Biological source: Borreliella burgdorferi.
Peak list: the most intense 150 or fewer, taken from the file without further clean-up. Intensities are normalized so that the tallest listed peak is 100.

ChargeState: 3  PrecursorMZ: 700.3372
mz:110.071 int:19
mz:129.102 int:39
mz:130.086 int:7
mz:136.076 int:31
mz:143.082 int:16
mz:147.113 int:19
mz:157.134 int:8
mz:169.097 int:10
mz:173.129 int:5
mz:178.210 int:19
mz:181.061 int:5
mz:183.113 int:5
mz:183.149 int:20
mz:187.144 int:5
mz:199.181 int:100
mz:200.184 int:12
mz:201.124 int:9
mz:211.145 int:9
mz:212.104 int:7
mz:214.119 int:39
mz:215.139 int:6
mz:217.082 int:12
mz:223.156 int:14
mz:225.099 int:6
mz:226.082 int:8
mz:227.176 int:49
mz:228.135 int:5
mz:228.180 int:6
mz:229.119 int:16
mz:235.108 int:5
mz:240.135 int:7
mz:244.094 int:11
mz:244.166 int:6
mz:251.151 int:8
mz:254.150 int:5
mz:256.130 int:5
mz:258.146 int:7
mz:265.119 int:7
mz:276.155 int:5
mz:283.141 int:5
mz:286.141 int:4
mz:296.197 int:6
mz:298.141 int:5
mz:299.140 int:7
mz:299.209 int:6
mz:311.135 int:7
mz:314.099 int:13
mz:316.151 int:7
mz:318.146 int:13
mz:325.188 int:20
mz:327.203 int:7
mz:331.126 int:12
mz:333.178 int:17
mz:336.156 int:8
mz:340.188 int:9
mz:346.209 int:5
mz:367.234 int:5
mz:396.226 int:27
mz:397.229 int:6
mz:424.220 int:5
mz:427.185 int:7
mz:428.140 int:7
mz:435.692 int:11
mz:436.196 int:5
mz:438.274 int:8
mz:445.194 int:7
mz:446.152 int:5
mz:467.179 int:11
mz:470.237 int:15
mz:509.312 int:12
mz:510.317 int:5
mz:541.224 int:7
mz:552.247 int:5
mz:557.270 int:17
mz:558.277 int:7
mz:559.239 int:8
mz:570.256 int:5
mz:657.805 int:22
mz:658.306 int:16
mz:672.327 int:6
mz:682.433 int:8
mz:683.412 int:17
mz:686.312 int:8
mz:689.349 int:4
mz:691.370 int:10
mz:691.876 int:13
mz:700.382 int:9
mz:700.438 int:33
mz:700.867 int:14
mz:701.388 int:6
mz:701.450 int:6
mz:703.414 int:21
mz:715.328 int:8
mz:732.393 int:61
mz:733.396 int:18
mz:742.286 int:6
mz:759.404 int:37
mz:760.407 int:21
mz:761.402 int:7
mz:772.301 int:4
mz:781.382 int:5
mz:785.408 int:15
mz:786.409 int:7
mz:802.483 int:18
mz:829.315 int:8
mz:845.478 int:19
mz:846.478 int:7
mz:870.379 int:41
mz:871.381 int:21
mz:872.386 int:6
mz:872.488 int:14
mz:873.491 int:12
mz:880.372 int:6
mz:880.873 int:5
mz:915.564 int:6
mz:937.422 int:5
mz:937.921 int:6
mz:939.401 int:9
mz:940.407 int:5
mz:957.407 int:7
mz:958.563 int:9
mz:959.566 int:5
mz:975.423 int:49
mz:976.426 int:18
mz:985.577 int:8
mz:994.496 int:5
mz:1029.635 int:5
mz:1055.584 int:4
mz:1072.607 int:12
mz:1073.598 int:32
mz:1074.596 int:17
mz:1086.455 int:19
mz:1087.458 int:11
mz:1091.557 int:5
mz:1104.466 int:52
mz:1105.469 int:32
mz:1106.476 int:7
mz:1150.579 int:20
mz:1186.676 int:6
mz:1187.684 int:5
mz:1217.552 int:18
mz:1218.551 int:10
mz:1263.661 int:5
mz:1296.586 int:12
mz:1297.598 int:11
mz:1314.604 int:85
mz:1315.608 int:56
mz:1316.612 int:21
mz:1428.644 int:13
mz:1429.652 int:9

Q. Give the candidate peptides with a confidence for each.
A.
1. LLLDSENPIESW(ox)ESHGEK 0.99

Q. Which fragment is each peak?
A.
ion	m/z
Imm-H	110.071
y1-H2O	129.102
y1-NH3	130.086
y1	147.113
a2	199.181
a2 iso1	200.184
b2	227.176
b2 iso1	228.180
y2-H2O	258.146
y2	276.155
y3-NH3	316.151
internal NPI	325.188
internal SEN	331.126
y3	333.178
internal PIE	340.188
y7-H2O++	435.692
y7-H2O++ iso1	436.196
internal LDSE	445.194
internal DSEN	446.152
y4	470.237
y5	557.270
y5 iso1	558.277
y11++	657.805
y11++ iso1	658.306
y6	686.312
b7	785.408
b7 iso1	786.409
y7-H2O	870.379
y7-H2O iso1	871.381
y7-H2O iso2	872.386
y15++	880.372
y15++ iso1	880.873
y8-H2O	957.407
y8	975.423
y8 iso1	976.426
y9-H2O	1086.455
y9-H2O iso1	1087.458
y9	1104.466
y9 iso1	1105.469
y9 iso2	1106.476
y10	1217.552
y10 iso1	1218.551
y11-H2O	1296.586
y11-H2O iso1	1297.598
y11	1314.604
y11 iso1	1315.608
y11 iso2	1316.612
y12	1428.644
y12 iso1	1429.652

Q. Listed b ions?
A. b2 and b7.